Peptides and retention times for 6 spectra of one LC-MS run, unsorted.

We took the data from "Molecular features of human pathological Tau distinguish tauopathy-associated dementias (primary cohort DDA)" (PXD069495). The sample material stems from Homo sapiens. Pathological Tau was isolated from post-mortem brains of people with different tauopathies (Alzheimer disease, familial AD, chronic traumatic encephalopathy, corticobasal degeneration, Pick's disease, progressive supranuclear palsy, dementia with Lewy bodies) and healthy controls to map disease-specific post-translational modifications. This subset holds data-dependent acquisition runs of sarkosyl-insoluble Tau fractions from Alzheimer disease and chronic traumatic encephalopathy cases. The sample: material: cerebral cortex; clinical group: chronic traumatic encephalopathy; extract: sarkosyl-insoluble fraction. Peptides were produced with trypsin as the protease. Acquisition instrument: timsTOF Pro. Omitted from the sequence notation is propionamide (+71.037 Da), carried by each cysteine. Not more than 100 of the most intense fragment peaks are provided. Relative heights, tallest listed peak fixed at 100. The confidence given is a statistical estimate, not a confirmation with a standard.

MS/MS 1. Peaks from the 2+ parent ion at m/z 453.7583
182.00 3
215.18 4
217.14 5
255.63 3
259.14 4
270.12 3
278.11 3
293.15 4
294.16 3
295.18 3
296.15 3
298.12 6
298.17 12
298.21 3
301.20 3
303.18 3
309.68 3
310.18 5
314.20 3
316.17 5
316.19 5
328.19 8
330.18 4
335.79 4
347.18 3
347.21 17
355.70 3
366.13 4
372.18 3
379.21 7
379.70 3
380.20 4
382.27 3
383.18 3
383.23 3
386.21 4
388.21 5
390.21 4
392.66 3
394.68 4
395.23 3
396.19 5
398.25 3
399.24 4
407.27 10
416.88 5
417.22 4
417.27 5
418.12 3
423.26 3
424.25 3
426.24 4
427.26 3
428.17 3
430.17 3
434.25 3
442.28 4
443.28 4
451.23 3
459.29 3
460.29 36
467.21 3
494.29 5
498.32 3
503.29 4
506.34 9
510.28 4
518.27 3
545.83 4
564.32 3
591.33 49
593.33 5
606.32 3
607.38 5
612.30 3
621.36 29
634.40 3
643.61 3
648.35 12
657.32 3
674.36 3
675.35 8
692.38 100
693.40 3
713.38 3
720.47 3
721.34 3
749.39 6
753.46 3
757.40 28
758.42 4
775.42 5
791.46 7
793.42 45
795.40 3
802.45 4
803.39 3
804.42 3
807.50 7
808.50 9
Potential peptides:
1. LTTMLATR (0.99)
Ion assignments: 259.14 y(2)-17 | 298.17 b(3)-18 | 316.17 int MLA | 316.19 b(3) | 330.18 y(3)-17 | 347.21 y(3) | 388.21 y(7)-18(2+) | 417.22 int TMLA | 460.29 y(4) | 591.33 y(5) | 674.36 y(6)-18 | 675.35 y(6)-17 | 692.38 y(6) | 775.42 y(7)-18 | 793.42 y(7)
Retention time: 62.6 min

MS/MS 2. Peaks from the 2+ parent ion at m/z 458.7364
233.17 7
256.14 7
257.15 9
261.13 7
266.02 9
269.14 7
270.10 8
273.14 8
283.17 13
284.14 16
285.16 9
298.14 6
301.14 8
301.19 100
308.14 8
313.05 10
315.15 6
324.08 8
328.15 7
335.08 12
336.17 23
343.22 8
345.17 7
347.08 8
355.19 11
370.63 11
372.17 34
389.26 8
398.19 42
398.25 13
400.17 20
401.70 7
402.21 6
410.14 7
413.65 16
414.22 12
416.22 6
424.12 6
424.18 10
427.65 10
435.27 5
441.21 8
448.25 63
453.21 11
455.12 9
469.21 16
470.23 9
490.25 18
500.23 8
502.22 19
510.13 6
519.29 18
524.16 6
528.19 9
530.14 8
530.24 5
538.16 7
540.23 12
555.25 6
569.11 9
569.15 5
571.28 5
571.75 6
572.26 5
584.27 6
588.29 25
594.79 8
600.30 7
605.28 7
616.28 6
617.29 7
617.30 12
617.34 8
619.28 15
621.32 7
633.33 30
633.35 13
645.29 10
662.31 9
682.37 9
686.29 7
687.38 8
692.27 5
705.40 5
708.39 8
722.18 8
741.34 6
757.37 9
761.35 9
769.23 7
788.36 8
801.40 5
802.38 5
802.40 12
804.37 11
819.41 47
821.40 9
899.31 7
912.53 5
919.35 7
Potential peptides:
1. PWNAFPGK (0.98)
Ion assignments: 283.17 y(3)-18 | 284.14 b(2) | 301.19 y(3) | 398.19 b(3) | 401.70 y(7)-17(2+) | 448.25 y(4) | 469.21 b(4) | 519.29 y(5) | 588.29 a(5) | 616.28 b(5) | 633.33 y(6) | 802.38 y(7)-17 | 819.41 y(7)
Retention time: 76.4 min

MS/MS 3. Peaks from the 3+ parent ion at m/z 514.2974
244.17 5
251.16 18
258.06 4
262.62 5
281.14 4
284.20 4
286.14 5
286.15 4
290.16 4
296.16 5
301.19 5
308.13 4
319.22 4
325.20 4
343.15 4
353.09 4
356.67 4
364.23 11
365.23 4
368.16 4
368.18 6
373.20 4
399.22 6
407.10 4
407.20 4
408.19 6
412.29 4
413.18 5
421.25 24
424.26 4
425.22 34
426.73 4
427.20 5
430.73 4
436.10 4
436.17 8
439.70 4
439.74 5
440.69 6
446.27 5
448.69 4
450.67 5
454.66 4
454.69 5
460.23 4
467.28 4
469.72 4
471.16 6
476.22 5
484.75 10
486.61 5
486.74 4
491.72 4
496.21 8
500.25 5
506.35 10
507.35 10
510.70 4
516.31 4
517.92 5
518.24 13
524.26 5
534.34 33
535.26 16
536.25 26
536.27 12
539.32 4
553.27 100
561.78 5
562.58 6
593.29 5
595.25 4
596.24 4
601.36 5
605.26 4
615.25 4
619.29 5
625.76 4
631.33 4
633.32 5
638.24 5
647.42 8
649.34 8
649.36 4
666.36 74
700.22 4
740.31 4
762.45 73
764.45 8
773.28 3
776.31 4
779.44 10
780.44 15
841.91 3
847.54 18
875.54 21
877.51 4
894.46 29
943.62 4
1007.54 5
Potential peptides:
1. LHIGIIDILQSYR (0.99)
Ion assignments: 284.20 int IGI | 364.23 b(3) | 399.22 int GIID | 407.20 y(3)-18 | 408.19 y(3)-17 | 421.25 b(4) | 425.22 y(3) | 534.34 b(5) | 535.26 y(4)-18 | 536.25 y(4)-17 | 553.27 y(4) | 647.42 b(6) | 649.34 y(5)-17 | 666.36 y(5) | 762.45 b(7) | 779.44 y(6) | 847.54 a(8) | 875.54 b(8) | 894.46 y(7) | 1007.54 y(8)
Retention time: 98.9 min

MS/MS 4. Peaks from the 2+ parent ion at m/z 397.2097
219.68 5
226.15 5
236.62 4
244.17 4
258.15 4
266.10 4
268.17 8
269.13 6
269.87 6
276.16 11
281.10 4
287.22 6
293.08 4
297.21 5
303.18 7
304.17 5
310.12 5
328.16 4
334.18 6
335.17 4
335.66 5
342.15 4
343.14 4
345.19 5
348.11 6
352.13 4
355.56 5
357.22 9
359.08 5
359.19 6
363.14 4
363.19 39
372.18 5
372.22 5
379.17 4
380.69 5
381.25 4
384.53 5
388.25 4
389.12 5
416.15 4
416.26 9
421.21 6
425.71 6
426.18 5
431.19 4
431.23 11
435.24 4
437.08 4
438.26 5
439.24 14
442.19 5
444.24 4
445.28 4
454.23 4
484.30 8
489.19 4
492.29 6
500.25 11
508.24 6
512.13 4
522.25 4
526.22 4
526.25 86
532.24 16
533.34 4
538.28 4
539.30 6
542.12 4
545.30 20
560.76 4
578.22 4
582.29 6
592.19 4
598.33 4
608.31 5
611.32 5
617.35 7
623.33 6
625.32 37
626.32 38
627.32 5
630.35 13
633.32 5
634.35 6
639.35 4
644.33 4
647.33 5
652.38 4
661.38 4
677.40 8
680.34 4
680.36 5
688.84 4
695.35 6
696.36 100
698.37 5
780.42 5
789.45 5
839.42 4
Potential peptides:
1. PAVYSEK (0.95)
Ion assignments: 268.17 b(3) | 276.16 y(2) | 334.18 int AVY | 363.19 y(3) | 421.21 int AVYS | 431.23 b(4) | 500.25 b(5)-18 | 508.24 y(4)-18 | 526.25 y(4) | 625.32 y(5) | 696.36 y(6)
Retention time: 14.9 min

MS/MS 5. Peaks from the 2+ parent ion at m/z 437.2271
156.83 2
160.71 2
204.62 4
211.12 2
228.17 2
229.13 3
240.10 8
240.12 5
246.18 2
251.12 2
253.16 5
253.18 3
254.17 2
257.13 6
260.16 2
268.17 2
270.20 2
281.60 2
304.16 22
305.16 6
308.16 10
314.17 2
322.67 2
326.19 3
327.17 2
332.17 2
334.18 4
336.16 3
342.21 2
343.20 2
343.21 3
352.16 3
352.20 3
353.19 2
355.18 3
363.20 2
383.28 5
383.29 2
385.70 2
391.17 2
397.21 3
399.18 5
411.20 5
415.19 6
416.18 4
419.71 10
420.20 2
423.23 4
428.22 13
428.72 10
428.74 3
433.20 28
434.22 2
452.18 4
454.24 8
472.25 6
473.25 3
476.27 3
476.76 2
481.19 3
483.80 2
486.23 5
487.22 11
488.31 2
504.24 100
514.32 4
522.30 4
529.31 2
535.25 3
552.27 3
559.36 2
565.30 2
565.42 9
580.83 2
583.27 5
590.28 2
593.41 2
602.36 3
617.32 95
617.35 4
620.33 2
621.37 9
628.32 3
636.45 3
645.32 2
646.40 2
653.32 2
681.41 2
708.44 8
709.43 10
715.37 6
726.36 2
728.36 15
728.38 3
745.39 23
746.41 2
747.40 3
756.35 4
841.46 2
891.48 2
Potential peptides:
1. QQLAEER (0.99)
Ion assignments: 229.13 a(2) | 240.10 b(2)-17 | 257.13 b(2) | 304.16 y(2) | 314.17 int LAE | 342.21 a(3) | 352.20 b(3)-18 | 353.19 b(3)-17 | 415.19 y(3)-18 | 416.18 y(3)-17 | 423.23 b(4)-18 | 428.22 precursor-18(2+) | 428.72 precursor-17(2+) | 433.20 y(3) | 486.23 y(4)-18 | 487.22 y(4)-17 | 504.24 y(4) | 552.27 b(5)-18 | 617.32 y(5) | 728.36 y(6)-17 | 745.39 y(6)
Retention time: 32.2 min

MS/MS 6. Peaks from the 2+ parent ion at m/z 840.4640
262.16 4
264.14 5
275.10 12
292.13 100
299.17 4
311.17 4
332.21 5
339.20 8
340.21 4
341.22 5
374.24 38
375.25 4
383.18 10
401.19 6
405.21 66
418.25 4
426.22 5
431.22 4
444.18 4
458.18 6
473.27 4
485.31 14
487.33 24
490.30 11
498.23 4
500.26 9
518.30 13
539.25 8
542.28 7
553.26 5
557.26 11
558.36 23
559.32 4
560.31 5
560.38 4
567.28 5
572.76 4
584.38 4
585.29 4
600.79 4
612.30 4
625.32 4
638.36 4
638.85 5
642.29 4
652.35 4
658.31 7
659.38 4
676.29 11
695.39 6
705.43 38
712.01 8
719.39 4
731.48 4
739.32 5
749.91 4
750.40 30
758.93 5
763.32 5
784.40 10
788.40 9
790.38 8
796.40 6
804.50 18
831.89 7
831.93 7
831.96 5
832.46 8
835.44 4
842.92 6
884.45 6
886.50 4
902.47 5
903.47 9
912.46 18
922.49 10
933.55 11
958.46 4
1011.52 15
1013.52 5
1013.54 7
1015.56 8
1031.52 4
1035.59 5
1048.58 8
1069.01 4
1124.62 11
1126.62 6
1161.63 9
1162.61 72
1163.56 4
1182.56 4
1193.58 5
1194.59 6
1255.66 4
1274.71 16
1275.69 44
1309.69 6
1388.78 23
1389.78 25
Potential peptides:
1. YQILNN[+0.9840]EVFAILNK (0.85)
2. YQILN[+0.9840]NEVFAILNK (0.10)
Ion assignments under the best match: 264.14 a(2) | 275.10 b(2)-17 | 292.13 b(2) | 341.22 int ILN | 374.24 y(3) | 405.21 b(3) | 487.33 y(4) | 490.30 a(4) | 518.30 b(4) | 558.36 y(5) | 638.36 y(11)(2+) | 638.85 y(11)(2+) iso1 | 705.43 y(6) | 749.91 y(13)-18(2+) | 750.40 y(13)-17(2+) | 758.93 y(13)(2+) | 804.50 y(7) | 831.93 precursor-17(2+) | 933.55 y(8) | 958.46 b(8)-17 | 1048.58 y(9) | 1162.61 y(10) | 1193.58 b(10) | 1194.59 b(10) iso1 | 1275.69 y(11) | 1388.78 y(12) | 1389.78 y(12) iso1
Retention time: 92.3 min